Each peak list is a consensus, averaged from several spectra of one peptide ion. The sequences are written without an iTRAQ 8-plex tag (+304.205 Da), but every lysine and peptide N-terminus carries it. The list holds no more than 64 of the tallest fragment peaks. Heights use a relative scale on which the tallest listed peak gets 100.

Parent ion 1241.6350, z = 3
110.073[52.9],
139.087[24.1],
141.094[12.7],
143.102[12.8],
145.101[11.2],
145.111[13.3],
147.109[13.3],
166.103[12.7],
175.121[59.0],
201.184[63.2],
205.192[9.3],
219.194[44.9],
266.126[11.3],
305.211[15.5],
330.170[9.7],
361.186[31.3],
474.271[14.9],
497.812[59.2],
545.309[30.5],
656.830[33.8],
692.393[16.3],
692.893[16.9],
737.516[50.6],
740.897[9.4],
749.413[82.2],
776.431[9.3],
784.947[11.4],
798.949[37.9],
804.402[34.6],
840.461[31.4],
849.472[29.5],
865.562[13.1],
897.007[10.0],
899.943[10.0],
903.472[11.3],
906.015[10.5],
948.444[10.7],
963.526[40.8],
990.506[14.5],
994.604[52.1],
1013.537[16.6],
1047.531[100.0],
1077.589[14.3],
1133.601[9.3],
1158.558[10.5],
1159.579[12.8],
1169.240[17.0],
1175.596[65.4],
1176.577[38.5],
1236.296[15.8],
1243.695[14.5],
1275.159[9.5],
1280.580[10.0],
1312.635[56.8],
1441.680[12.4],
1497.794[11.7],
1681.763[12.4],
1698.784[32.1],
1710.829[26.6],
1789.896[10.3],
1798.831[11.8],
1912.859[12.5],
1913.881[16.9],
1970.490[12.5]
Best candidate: KQEPYENVTLDVEEQHQGSVMQALGER, probability 99%
Mods: only the fixed ones
Intensity explained: 72%
Backbone bonds with an ion: 21 of 26
Source protein: Large ribosomal subunit assembly factor BipA (bipA, P0DTT0)
Organism: Escherichia coli
Residues the ladder does not order: P4-E6, E14-Q15, M21-Q22, G25-E26
Annotation: 175.12 y1 | 361.19 y3 | 474.27 y4 | 545.31 y5 | 804.40 y7 | 903.47 y8 | 990.51 y9 | 1047.53 y10 | 1175.60 y11 | 1312.64 y12 | 656.83 y12++ | 1698.78 y15 | 1912.86 y17 | 737.52 b1 | 865.56 b2 | 994.60 b3 | 497.81 b3++ | 692.39 b6++ | 1497.79 b7 | 749.41 b7++ | 798.95 b8++ | 849.47 b9++ | 906.02 b10++ | 963.53 b11++ | 1077.59 b13++ | 1158.56 y11-NH3 | 1681.76 y15-NH3 | 948.44 y17-NH3++ | 740.90 b7-NH3++ | 840.46 b9-H2O++ | 897.01 b10-H2O++ | 1133.60 b14-NH3++ | 266.13 int. QH | 330.17 int. TLD | 110.07 Imm-H | 305.21 intact tag | 692.89 b6++ 13C | 1159.58 y11-NH3 13C | 1913.88 y17 13C

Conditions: Biological source: Escherichia coli. These are HCD spectra.